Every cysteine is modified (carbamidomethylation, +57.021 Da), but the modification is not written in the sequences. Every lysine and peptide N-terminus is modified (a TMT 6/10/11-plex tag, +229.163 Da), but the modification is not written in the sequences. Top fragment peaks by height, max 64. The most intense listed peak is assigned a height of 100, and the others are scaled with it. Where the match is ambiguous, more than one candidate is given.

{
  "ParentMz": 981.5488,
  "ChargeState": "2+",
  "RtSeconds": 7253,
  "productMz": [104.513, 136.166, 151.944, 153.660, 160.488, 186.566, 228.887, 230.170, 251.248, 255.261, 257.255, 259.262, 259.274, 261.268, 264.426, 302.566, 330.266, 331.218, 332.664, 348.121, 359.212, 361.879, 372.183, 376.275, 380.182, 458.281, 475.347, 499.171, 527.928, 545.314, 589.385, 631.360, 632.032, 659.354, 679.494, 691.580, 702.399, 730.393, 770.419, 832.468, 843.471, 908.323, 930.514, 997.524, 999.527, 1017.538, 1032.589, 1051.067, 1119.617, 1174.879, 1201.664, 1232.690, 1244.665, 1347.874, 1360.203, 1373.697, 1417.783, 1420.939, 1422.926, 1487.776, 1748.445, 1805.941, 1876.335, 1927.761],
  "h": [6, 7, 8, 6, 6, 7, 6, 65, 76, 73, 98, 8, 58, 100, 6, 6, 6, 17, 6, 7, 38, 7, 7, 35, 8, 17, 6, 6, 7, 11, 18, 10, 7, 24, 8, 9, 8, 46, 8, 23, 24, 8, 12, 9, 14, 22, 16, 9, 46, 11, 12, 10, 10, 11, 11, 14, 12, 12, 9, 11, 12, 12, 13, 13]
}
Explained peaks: y1+ +K at 376.275 | y2+ +V at 475.347 | y3+ +N at 589.385 | y5+ +NE at 832.468 | y7+ +SI at 1032.589 | y8+ +S at 1119.617 | y9+ +I at 1232.690 | y11+ +NA at 1417.783 | b1+ +E at 359.212 | b2+ +V at 458.281 | b3+ +S at 545.314 | b4+ +N at 659.354 | b5+ +A at 730.393 | b6+ +I at 843.471 | b7+ +S at 930.514 | b8+ +S at 1017.538 | b10+ +IN at 1244.665 | b11+ +E at 1373.697 | b8-H2O+ at 999.527 | a1+ at 331.218 | a4+ at 631.360 | a5+ at 702.399 | cleaved tag at 230.170
Likeliest peptide: EVSNAISSINENVK - very high, 99%
Modified residues: only the fixed ones | Formula: C78[13C]8H146N20[15N]2O29 | Theoretical neutral mass: 1961.0835 Da | Explained intensity: 41% | Backbone bonds with an ion: 13 of 13 | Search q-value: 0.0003 | Measured neutral mass: 1961.083 Da

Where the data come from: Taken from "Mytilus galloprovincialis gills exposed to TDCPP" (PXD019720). The sample derives from Mytilus galloprovincialis. Conditions of this sample: run type: fraction series; material: gills; mixed conditions: control, solvent control (acetone) and TDCPP 10 µg/L at 7 and 28 days; extract: high pH reversed-phase peptide fraction; fraction: fraction 4. Digestion was done with trypsin. Analysis was carried out on LTQ Orbitrap Elite.